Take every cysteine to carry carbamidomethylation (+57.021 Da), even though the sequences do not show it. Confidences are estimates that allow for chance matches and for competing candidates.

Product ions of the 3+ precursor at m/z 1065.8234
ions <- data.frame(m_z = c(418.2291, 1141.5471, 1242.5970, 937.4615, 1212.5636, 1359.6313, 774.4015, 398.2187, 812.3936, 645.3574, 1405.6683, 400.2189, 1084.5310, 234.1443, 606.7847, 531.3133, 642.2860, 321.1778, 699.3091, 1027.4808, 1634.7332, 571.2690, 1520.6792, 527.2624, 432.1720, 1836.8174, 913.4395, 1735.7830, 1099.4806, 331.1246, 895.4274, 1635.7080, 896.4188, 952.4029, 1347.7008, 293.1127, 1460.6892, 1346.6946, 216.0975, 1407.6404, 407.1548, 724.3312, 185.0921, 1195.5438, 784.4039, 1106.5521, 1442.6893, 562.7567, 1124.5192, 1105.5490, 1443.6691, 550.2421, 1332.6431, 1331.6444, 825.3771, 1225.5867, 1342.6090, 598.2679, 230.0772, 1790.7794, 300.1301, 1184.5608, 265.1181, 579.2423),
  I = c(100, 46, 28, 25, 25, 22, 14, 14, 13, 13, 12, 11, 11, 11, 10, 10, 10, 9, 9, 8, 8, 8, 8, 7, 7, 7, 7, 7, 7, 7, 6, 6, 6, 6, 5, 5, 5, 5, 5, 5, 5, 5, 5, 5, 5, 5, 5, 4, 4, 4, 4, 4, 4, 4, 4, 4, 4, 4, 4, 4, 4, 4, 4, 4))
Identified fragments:
y_2 +SK 234.1443
y_3 +S 321.1778
y_4 +P 418.2291
y_5 +L 531.3133
y_6 +N 645.3574
y_7 +E 774.4015
y_8 +Y 937.4615
y_9 +F 1084.5310
y_11 +TG 1242.5970
y_12 +Y 1405.6683
y_13 +D 1520.6792
y_14 +N 1634.7332
y_15 +T 1735.7830
y_16 +T 1836.8174
b_3 +IFH 398.2187
b_4 +E 527.2624
b_5 +N[Deamidated] 642.2860
b_6 +G 699.3091
b_7 +I 812.3936
b_8 +T 913.4395
b_9 +N 1027.4808
b_10^2+ +N 571.2690
b_11 +A 1212.5636
b_11^2+ 606.7847
b_12 +F 1359.6313
b_13 +T 1460.6892
b_16 +TND 1790.7794
y_4-18 400.2189
y_11-17 1225.5867
b_8-18 895.4274
b_8-17 896.4188
b_10-17^2+ 562.7567
b_11-17 1195.5438
b_11-17^2+ 598.2679
b_12-17 1342.6090
b_13-17 1443.6691
a_7 784.4039
a_11 1184.5608
a_12 1331.6444
int PS 185.0921
int TN 216.0975
int ND 230.0772
int YT 265.1181
int YE 293.1127
int NNA 300.1301
int TND 331.1246
int YEN 407.1548
int TTND 432.1720
a_12 isotope 1332.6431
Peptide candidates:
* IFHEN[Deamidated]GITNNAFTTNDYTGFYENLPSSK	99%
Modified residues: deamidation on N5 | Mass error: +0.5 ppm | Bond coverage: 23 of 27 | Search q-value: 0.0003

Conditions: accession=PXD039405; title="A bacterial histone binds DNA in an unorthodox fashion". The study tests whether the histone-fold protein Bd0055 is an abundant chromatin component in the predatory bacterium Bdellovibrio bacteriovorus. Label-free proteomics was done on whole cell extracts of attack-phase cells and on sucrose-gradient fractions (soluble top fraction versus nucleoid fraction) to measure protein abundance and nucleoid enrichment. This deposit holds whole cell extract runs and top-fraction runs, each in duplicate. Recorded for this sample: organism: Bdellovibrio bacteriovorus; material: cells; extract: whole cell extract; method: Q Exactive, HCD, 120 min gradient. Digestion: trypsin. Fragmentation: HCD.